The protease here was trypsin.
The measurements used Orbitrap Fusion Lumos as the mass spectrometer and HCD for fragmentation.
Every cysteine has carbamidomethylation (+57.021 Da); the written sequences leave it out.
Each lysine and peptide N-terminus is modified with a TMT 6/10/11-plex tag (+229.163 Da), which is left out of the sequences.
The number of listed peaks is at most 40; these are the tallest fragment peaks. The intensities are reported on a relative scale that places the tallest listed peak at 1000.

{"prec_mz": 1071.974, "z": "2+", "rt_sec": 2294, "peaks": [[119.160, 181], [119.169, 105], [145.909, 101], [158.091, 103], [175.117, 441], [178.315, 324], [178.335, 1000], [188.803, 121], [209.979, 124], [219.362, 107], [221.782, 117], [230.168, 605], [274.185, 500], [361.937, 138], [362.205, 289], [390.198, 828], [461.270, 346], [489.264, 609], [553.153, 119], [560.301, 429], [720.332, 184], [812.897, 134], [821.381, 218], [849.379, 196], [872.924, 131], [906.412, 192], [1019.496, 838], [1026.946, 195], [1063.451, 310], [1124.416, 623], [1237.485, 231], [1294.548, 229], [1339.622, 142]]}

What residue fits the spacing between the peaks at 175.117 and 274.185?
Delta = 99.068; match: valine (V) (residue mass 99.068).

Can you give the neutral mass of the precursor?
In daltons, 2141.933, from (m/z − 1.00728) × 2.

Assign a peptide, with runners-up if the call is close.
CVACECDLGGSSSGAEVR
Chance of being right: 0.99

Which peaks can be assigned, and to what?
y1-NH3 158.091, y1 175.117, whole tag 230.168, y2 274.185, a1 362.205, b1 390.198, a2 461.270, b2 489.264, b3 560.301, b4 720.332, a5 821.381, b5 849.379, y10 906.412, y11 1019.496, precursor-NH3++ 1063.451, b7 1124.416, b9 1294.548

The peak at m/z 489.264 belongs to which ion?
The signal at m/z 489.264 corresponds to b2, namely the first 2 residues (CV), charge 1+.

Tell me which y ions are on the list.
y1, y2, y10 and y11.

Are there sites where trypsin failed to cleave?
No missed sites.